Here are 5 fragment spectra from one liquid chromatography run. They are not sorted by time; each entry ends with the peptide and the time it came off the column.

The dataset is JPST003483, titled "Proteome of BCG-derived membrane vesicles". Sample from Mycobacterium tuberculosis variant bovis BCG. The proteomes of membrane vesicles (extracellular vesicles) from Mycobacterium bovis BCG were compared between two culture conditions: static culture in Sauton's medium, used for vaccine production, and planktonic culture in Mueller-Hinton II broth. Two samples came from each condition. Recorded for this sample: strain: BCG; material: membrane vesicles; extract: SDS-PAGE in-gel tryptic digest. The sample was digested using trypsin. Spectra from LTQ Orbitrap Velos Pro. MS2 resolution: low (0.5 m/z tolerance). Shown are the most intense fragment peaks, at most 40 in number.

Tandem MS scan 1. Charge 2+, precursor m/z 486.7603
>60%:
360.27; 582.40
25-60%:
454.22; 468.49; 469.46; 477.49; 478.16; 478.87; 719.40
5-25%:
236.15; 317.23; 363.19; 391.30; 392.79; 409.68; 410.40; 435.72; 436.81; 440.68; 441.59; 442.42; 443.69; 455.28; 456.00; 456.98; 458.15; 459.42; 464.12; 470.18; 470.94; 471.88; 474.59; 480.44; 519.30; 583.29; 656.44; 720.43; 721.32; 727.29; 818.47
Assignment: GPVHQHAAR - secure
Fragment assignments: b3-H2O 236.15 | y3 317.23 | y6++ 360.27 | b4 391.30 | y4 454.22 | y4 M+1 455.28 | precursor-H2O++ 477.49 | b5 519.30 | y5 582.40 | y5 M+1 583.29 | b6 656.44 | y6 719.40 | y6 M+1 720.43 | b7 727.29 | y7 818.47
Recorded at 13.0 min

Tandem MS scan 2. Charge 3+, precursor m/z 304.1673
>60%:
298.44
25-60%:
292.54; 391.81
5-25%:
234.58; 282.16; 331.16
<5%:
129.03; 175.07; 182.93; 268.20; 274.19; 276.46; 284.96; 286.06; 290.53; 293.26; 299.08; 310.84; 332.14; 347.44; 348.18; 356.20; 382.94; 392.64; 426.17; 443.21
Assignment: KAQDHGVR - secure
Fragment assignments: y4++ 234.58 | b5++ 290.53 | y5++ 292.54 | precursor-H2O+++ 298.44 | y3 331.16 | y6++ 356.20 | y7++ 391.81 | b4-NH3 426.17
Recorded at 12.7 min

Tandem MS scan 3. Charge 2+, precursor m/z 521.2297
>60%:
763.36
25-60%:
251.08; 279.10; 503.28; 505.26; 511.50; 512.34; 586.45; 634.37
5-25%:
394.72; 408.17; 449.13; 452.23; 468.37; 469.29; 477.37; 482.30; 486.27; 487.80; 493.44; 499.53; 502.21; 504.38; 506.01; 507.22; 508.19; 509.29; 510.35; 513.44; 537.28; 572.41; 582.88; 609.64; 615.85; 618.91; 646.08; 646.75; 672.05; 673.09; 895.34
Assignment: DYEEGGMIK - probable
Fragment assignments: a2 251.08 | b2 279.10 | b3 408.17 | y5 505.26 | precursor-H2O++ 512.34 | b4 537.28 | y6 634.37 | y7 763.36 | b8 895.34
Recorded at 24.7 min

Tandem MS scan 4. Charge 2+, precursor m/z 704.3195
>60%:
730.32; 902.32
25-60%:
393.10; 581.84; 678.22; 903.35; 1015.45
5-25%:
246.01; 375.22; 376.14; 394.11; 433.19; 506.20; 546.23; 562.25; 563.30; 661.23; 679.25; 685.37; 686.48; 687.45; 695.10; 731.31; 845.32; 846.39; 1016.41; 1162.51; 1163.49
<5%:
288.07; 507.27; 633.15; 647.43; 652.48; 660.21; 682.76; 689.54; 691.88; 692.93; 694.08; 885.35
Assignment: NMFLGDPAGNTDR - secure
Fragment assignments: b2 246.01 | b3-H2O 375.22 | b3-NH3 376.14 | b3 393.10 | b3 M+1 394.11 | b4 506.20 | b4 M+1 507.27 | b5-NH3 546.23 | y5 562.25 | y11++ 581.84 | y6 633.15 | y12++ 647.43 | b6-H2O 660.21 | b6-NH3 661.23 | b6 678.22 | b6 M+1 679.25 | y7 730.32 | y7 M+1 731.31 | y8 845.32 | y9 902.32 | y10 1015.45 | y10 M+1 1016.41 | y11 1162.51 | y11 M+1 1163.49
Recorded at 29.5 min

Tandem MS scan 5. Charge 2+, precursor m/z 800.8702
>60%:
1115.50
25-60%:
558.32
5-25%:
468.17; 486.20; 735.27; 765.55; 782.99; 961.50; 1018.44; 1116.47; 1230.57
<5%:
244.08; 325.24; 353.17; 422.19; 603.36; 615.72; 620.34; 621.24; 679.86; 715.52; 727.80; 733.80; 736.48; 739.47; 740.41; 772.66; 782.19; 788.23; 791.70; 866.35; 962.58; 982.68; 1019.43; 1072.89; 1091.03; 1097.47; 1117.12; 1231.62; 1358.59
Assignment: ELGADPPWDC[Carbamidomethyl]ELAK - secure
Fragment assignments: b4-H2O 353.17 | b5-H2O 468.17 | b5 486.20 | y9++ 558.32 | y10++ 615.72 | y5 620.34 | y12++ 679.86 | y6 735.27 | b8 866.35 | y8 1018.44 | y8 M+1 1019.43 | y9-H2O 1097.47 | y9 1115.50 | y9 M+1 1116.47 | y10 1230.57 | y10 M+1 1231.62 | y12 1358.59
Recorded at 32.6 min